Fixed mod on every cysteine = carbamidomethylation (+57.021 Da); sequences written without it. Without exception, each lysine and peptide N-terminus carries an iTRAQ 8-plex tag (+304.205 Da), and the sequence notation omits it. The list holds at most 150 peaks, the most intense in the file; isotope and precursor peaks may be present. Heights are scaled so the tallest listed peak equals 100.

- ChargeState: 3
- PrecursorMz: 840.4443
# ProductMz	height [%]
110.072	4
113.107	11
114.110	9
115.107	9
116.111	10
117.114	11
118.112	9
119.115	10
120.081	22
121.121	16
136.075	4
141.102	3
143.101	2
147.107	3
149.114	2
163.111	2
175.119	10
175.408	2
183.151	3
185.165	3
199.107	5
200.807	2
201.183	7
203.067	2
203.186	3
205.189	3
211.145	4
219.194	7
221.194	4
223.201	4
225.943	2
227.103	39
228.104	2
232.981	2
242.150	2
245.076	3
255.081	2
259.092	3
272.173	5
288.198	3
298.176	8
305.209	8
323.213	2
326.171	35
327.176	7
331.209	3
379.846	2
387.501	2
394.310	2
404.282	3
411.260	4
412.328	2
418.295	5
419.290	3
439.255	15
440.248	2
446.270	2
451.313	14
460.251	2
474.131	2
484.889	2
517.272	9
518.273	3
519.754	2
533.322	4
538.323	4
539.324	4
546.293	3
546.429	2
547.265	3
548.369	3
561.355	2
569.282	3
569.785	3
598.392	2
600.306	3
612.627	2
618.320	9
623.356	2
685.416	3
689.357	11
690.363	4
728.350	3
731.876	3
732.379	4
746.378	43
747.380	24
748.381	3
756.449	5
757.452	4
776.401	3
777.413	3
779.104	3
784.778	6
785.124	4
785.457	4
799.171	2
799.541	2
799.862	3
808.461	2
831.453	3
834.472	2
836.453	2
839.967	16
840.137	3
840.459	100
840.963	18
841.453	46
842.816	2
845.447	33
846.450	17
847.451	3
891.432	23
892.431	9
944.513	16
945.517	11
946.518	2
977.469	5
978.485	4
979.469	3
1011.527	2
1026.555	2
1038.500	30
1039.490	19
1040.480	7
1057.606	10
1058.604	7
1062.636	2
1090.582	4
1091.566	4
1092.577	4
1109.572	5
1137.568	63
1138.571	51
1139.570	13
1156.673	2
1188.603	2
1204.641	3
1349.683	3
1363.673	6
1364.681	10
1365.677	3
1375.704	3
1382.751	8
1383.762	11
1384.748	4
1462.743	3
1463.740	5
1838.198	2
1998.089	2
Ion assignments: y1 at 175.12; y3 at 331.21; y4 at 460.25; y5 at 517.27; y6 at 618.32; y7 at 689.36; y8 at 746.38; y9 at 845.45; y10 at 944.51; y11 at 1057.61; y12 at 1156.67; y14 at 1382.75; b1 at 418.30; b2 at 533.32; b4 at 776.40; b5 at 891.43; b6 at 1038.50; b7 at 1137.57; b9 at 1363.67; b10 at 1462.74; y6-H2O at 600.31; a7 at 1109.57; int PE-CO at 199.11; int PE at 227.10; int VPE at 326.17; int PEVL at 439.26; int PEVLV at 538.32; reporter at 113.11; reporter at 114.11; reporter at 115.11; reporter at 116.11; reporter at 117.11; reporter at 118.11; reporter at 119.12; reporter at 121.12; int PE iso1 at 228.10; int VPE iso1 at 327.18; y5 iso1 at 518.27; y7 iso1 at 690.36; y8 iso1 at 747.38; y8 iso2 at 748.38; y9 iso1 at 846.45; y9 iso2 at 847.45; b5 iso1 at 892.43; y10 iso1 at 945.52; y10 iso2 at 946.52; y11 iso1 at 1058.60; b7 iso1 at 1138.57; b7 iso2 at 1139.57; y14 iso1 at 1383.76; b10 iso1 at 1463.74
Proposed sequence: LDQDDFVPEVLVVGATGEVGR [0.99]
Molecular formula: C104[13C]7H179N28[15N]O37; Calculated mass: 2518.3222 Da; Matched intensity: 56%; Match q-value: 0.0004; Protein: NAD(P)-binding domain-containing protein (PHATR_46720, B5Y3K5); Species: Phaeodactylum tricornutum; Measured neutral mass: 2518.311 Da; Residues the ladder does not order: Q3-D4, P8-E9, V19-G20

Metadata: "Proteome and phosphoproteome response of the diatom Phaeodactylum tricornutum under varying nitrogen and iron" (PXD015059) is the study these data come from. Sample: Phaeodactylum tricornutum. The sample: material: cells. Digestion was done with trypsin. The spectra were recorded on LTQ Orbitrap Velos.